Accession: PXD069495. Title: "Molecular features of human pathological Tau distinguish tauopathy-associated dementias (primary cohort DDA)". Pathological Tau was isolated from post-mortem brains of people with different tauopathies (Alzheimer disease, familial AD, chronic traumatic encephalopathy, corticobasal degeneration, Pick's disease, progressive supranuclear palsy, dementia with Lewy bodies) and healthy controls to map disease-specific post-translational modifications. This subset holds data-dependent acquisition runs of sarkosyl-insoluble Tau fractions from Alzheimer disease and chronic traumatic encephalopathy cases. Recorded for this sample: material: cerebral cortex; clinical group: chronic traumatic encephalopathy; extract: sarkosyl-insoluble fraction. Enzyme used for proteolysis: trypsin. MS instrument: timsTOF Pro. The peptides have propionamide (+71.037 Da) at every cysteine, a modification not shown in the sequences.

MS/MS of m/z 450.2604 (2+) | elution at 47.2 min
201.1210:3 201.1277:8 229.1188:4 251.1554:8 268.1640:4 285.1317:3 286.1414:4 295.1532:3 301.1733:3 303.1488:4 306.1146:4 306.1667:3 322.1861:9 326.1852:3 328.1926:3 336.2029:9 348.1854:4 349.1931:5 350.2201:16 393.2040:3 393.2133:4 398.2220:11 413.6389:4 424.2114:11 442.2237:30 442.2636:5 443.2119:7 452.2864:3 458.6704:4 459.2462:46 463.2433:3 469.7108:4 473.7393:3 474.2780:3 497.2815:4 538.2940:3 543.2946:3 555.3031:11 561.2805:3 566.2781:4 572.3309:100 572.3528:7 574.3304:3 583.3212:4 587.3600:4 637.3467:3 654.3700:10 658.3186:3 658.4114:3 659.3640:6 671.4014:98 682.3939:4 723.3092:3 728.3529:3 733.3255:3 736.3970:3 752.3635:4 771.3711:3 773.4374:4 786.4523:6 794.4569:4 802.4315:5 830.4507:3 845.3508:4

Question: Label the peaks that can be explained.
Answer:
mz,ion
322.19,y2
459.25,y3
572.33,y4
671.40,y5
336.20,y5^2
229.12,b2
442.22,y3-NH3
555.30,y4-NH3
654.37,y5-NH3
201.12,a2
350.22,int VLH
398.22,int LHF

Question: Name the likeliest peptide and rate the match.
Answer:
  DLVLHFR (confidence 0.99)

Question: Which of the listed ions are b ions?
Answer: b2.

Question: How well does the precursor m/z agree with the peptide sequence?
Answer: Calculation gives m/z 450.2585, hence an error of +4.2 ppm.